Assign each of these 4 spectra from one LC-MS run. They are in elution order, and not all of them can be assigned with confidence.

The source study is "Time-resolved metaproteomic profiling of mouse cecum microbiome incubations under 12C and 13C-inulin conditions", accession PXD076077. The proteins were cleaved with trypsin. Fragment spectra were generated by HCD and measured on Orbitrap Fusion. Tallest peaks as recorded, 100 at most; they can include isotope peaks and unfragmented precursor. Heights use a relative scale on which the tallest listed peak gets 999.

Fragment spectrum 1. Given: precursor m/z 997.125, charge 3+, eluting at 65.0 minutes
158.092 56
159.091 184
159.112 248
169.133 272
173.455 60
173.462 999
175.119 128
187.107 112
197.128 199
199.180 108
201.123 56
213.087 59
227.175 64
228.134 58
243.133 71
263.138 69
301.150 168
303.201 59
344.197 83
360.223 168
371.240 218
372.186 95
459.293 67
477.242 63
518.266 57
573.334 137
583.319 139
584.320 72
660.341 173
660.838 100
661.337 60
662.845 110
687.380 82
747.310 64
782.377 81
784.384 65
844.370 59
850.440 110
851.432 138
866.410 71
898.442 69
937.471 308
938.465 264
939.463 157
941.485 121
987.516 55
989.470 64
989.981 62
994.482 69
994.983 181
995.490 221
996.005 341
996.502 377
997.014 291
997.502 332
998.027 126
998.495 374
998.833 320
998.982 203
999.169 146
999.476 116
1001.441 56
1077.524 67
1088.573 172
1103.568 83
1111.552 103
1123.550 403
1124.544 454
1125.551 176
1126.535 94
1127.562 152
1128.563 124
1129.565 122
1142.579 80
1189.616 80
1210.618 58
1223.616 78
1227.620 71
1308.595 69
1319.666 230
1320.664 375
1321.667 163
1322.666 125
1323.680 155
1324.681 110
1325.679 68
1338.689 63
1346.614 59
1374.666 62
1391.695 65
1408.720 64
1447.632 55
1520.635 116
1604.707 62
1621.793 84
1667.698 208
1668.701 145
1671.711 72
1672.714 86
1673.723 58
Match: SVNAYM[Oxidation]LGEHGDTEFPVWSYNNVGGVK via the M+3 peak
P(correct): 80%
Alternative assignments: SVNAYMLGEH[Oxidation]GDTEFPVWSYNNVGGVK via the M+3 peak (5%); other (15%)
The peaks do not settle the modification site.
Interpreted peaks (first sequence):
159.091 W immonium
159.112 a2
187.107 b2
301.150 b3
303.201 y3
344.197 y7 2+
360.223 y4
372.186 b4
459.293 y5
573.334 y6
660.341 y12 2+
660.838 y12 2+ 13C
661.337 y12 2+ 13C2
687.380 y7
850.440 y8
937.471 y9
1123.550 y10
1124.544 y10 13C
1125.551 y10 13C2
1319.666 y12
1320.664 y12 13C
1321.667 y12 13C2
1322.666 y12 13C3
1520.635 b14
1667.698 b15
1668.701 b15 13C

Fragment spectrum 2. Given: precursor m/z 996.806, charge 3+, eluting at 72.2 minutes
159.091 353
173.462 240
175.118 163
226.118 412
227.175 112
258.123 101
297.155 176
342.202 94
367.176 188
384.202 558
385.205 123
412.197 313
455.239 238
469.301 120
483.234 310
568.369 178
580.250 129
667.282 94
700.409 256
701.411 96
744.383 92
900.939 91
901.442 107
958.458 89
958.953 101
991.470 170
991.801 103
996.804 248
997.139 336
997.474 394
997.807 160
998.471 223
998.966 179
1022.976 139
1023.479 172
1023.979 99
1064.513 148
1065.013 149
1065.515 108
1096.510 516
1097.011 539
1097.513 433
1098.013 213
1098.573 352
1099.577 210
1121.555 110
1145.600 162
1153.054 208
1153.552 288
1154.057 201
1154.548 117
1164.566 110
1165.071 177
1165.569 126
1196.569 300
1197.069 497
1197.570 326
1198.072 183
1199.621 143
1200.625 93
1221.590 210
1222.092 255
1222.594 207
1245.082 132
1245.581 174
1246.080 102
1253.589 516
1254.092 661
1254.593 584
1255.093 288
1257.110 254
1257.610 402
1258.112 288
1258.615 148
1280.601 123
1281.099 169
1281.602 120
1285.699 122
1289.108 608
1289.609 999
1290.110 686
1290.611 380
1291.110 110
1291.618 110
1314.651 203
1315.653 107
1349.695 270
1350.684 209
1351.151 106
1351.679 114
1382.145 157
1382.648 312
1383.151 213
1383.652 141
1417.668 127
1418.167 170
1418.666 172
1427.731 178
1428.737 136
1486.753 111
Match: DLIILEEEMEAVAGN[Deamidated]LYITTDDGSYGR
P(correct): 40%
Alternative assignments: other (60%)
Interpreted peaks:
175.118 y1
342.202 b3
568.369 b5
958.458 y26 3+
996.804 precursor 3+
997.139 precursor 3+ 13C
997.474 precursor 3+ 13C2
997.807 precursor 3+ 13C3

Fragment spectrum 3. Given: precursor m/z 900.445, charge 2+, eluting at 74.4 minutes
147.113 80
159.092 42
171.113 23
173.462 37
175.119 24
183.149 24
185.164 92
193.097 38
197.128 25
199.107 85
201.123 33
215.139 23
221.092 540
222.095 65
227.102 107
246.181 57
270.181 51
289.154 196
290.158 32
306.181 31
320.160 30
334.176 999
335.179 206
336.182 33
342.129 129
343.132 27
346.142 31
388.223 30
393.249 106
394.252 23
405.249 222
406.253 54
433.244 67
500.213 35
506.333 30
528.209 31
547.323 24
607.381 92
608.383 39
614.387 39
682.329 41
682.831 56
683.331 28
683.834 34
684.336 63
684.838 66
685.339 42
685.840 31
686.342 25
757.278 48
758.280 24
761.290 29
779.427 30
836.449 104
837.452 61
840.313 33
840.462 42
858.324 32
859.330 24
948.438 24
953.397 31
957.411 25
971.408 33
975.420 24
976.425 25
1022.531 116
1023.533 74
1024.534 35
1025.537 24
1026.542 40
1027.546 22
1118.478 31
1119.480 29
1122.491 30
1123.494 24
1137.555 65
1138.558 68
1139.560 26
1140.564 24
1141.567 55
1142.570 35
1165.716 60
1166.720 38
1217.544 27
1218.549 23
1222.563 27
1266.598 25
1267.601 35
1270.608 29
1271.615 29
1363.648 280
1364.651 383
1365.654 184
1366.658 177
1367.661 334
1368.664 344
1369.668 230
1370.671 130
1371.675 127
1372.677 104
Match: not identified

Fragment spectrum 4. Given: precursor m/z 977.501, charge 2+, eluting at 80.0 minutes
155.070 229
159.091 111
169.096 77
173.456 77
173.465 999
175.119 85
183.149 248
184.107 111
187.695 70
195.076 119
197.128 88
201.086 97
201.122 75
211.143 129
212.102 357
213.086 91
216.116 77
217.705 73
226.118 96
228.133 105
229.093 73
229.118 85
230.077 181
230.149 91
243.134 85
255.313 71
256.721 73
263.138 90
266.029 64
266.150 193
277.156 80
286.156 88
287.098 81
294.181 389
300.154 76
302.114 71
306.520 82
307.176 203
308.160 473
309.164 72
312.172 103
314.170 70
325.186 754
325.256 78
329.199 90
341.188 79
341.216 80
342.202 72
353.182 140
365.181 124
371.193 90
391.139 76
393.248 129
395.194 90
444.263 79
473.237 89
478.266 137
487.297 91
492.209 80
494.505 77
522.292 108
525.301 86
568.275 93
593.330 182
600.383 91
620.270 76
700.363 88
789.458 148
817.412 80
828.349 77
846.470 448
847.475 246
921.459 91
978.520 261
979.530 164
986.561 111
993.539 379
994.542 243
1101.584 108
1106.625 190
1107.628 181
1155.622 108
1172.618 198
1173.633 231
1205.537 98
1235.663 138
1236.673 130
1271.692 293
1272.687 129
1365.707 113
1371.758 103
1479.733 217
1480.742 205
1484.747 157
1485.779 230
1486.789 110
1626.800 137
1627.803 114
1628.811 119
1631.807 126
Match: NPLFDEELFGPVAEVFK via the M+3 peak
P(correct): 99%
Alternative assignments: nothing close
Mods: none | Theoretical neutral mass: 1949.9775 Da
Interpreted peaks:
184.107 a2
195.076 b2-NH3
212.102 b2
277.156 y2-NH3
294.181 y2
300.154 int(VAE)
307.176 b3-H2O
308.160 b3-NH3
309.164 b3-NH3 13C
325.186 b3
393.248 y3
473.237 int(PLFD)
522.292 y4
593.330 y5
846.470 y8
847.475 y8 13C
993.539 y9
994.542 y9 13C
1106.625 y10
1107.628 y10 13C
1235.663 y11
1236.673 y11 13C
1479.733 y13
1480.742 y13 13C
1626.800 y14
1627.803 y14 13C
1628.811 y14 13C2